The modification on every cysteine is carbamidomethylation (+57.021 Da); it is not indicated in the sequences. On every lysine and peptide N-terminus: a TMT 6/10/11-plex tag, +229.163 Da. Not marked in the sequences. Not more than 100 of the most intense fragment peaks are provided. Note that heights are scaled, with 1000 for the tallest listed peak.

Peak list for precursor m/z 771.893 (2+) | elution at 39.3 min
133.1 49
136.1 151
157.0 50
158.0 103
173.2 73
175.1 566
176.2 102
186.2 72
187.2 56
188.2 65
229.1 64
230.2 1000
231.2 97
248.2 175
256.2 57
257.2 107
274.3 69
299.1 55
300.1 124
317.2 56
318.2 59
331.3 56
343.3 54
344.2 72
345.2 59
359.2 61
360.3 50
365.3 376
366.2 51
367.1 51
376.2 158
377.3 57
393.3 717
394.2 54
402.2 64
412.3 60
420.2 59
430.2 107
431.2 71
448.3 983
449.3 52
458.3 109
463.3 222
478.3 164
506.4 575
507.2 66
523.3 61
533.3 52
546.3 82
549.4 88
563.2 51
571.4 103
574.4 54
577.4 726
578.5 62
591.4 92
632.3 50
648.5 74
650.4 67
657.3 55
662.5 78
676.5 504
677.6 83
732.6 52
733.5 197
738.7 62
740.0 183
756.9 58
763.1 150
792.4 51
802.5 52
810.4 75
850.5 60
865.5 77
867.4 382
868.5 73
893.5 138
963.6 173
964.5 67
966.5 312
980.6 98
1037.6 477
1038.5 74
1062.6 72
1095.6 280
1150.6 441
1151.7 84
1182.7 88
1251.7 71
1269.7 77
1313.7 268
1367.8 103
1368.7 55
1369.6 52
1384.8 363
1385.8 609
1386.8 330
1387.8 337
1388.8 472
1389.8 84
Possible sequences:
1. YLAVGCSDSSVR, probability 99%
Mods: only the fixed ones; Explained intensity: 56%; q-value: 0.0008; Taxon: Homo sapiens; Precursor neutral mass: 1541.771 Da; Peptide ends: one end was not made by the enzyme; Residues the ladder does not order: none
Interpreted peaks: 136.1: Imm-Y; 175.1: y1; 256.2: y2-H2O; 257.2: y2-NH3; 274.3: y2; 343.3: y3-H2O; 344.2: y3-NH3; 365.3: a1; 393.3: b1; 394.2: b1 isotope; 448.3: y4; 449.3: y4 isotope; 478.3: a2; 506.4: b2; 507.2: b2 isotope; 546.3: y5-NH3; 549.4: a3; 563.2: y5; 577.4: b3; 578.5: b3 isotope; 632.3: y6-H2O; 648.5: a4; 650.4: y6; 676.5: b4; 677.6: b4 isotope; 733.5: b5; 763.1: parent-H2O 2+; 792.4: y7-H2O; 810.4: y7; 850.5: y8-NH3; 865.5: a6; 867.4: y8; 868.5: y8 isotope; 893.5: b6; 966.5: y9; 980.6: b7; 1037.6: y10; 1038.5: y10 isotope; 1095.6: b8; 1150.6: y11; 1151.7: y11 isotope; 1182.7: b9; 1251.7: b10-H2O; 1269.7: b10; 1368.7: b11; 1369.6: b11 isotope

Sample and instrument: Sample: Homo sapiens. Enzyme used for proteolysis: trypsin. Data were collected with HCD fragmentation on Orbitrap Fusion. Fragments were measured at unit resolution, so match them within 0.5 m/z.